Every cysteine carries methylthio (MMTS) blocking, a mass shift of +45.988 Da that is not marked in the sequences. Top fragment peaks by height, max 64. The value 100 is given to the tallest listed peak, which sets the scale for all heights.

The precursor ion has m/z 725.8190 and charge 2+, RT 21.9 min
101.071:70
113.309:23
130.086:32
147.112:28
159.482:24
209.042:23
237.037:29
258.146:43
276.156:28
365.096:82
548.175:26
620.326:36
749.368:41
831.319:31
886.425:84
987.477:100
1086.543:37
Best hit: SCQVTHEGSTVEK - 99%
Formula: C57H95N17O23S2
Observed mass: 1449.623 Da
Assignments: immonium Q = 101.071; y1-NH3 = 130.086; y1 = 147.112; a2 = 209.042; b2 = 237.037; y2-H2O = 258.146; y2 = 276.156; b3 = 365.096; y6 = 620.326; y7 = 749.368; b7 = 831.319; y8 = 886.425; y9 = 987.477; y10 = 1086.543

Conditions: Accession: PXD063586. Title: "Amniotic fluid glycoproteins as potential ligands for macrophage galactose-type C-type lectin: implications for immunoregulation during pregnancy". The sample originates from Homo sapiens. The digesting enzyme was trypsin. Run on Orbitrap Exploris 480.